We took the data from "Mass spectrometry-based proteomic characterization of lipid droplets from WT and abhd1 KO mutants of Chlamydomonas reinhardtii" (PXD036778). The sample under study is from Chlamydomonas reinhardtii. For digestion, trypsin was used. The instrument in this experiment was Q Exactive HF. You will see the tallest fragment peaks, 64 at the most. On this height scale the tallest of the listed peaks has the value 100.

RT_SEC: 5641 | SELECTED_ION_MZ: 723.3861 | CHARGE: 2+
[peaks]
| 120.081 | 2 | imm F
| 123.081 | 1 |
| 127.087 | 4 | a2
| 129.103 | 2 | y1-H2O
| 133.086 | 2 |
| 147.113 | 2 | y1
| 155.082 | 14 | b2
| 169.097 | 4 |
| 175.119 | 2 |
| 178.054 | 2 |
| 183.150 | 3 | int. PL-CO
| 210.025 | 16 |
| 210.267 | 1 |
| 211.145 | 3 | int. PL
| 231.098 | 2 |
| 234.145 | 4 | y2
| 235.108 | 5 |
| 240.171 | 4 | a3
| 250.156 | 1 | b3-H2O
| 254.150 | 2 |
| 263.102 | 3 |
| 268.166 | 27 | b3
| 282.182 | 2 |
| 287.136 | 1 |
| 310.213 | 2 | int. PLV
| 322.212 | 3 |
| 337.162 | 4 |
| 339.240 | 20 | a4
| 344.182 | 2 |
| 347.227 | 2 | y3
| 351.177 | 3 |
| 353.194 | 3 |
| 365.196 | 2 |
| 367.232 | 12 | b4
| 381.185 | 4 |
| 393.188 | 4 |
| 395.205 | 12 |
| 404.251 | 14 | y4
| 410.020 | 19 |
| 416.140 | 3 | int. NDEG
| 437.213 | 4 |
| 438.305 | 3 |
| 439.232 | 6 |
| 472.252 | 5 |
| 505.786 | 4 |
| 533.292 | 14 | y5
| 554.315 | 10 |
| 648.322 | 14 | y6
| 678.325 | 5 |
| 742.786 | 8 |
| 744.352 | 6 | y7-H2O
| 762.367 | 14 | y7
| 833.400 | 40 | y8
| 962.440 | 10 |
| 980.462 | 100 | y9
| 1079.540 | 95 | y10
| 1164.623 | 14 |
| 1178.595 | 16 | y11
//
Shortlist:
* GPLVVFANDEGISK, high
Chemical formula: C65H104N16O21 | Monoisotopic mass: 1444.7562 Da | Matched intensity: 71% | Cleavages seen: 12 of 13 | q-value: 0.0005 | Protein's organism: Chlamydomonas reinhardtii | Measured neutral mass: 1444.758 Da | Order not fixed by the main ion series: G1-P2